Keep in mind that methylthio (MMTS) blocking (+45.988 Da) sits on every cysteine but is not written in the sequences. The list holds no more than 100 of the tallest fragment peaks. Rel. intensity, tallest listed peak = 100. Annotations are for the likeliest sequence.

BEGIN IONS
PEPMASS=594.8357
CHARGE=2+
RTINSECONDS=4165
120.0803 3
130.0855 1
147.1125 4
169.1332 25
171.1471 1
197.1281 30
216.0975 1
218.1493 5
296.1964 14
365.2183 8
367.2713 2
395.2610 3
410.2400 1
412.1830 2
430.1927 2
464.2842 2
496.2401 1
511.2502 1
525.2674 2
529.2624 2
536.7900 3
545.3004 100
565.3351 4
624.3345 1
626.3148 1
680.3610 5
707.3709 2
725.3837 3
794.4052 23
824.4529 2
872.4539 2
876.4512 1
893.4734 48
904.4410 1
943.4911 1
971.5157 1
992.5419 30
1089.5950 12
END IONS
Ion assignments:
* 545.30 = y9++
* 893.47 = y7+
* 992.54 = y8+
* 197.13 = b2+
* 169.13 = a2+
* 794.41 = y6+
* 296.20 = b3+
* 1089.60 = y9+
* 147.11 = y1+
* 536.79 = y9-NH3++
* 395.26 = b4+
* 367.27 = a4+
* 130.09 = y1-NH3+
* 876.45 = y7-NH3+
Potential peptides: {"VPVVVCKDRK": "85%", "other": "15%"}
Molecular formula: C51H93N15O13S2 | Precursor error: +4.2 ppm | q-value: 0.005 | Neutral mass: 1187.657 Da | Residues whose order the peaks leave open: V5-R9

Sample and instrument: Protease for the digest: trypsin. For these measurements the instrument was LTQ Orbitrap Elite.